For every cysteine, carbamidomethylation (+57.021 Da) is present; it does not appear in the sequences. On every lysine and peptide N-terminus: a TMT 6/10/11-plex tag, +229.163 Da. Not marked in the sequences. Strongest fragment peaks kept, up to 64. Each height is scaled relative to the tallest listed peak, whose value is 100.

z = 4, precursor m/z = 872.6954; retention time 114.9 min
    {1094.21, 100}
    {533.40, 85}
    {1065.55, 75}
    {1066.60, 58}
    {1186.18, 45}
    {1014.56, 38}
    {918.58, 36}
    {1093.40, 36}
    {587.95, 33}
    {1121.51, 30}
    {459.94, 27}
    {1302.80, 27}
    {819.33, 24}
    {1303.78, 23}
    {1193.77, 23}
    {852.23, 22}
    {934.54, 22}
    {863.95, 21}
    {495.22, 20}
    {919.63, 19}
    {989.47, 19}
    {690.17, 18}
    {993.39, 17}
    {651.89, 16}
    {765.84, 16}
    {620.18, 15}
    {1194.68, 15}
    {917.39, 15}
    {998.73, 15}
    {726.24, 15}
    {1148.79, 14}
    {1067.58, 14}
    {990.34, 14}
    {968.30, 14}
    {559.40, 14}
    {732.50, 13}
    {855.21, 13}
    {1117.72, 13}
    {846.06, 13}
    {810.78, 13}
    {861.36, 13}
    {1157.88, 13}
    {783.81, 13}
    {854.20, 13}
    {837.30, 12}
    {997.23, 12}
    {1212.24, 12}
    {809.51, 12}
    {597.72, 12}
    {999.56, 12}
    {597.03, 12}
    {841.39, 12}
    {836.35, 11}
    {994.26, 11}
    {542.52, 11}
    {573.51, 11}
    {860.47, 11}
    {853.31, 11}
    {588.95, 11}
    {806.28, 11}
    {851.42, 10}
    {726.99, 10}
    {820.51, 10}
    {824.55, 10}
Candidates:
#1 FEAIEVAQGQPEGADQQPAVQPPSAAQEPIR | probable
Theoretical neutral mass: 3486.7582 Da; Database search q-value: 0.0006; Protein: Phosphoinositide phospholipase C (PAPYR_2816, A0ABQ8UP53); Residues: 645-675; Taxon: Paratrimastix pyriformis; Measured neutral mass: 3486.752 Da
Peak identities:
- 533.40: y10++
- 587.95: b9++
- 819.33: b5+
- 820.51: b5+ M+1
- 918.58: b6+
- 919.63: b6+ M+1
- 968.30: y9+
- 989.47: b7+
- 990.34: b7+ M+1
- 1014.56: b17++
- 1065.55: y10+
- 1066.60: y10+ M+1
- 1093.40: y21++
- 1117.72: b8+
- 1157.88: y22++
- 1186.18: y23++
- 1193.77: y11+
- 1194.68: y11+ M+1
- 1212.24: b21++
- 1302.80: b10+
- 1303.78: b10+ M+1

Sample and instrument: The sample is from Paratrimastix pyriformis. Recorded for this sample: material: cells; tmt channels: differential centrifugation subcellular fractions (LOPIT). Proteins were cut into peptides with trypsin. Instrument: Orbitrap Fusion; fragmentation: CID. Fragments were measured at unit resolution, so match them within 0.5 m/z.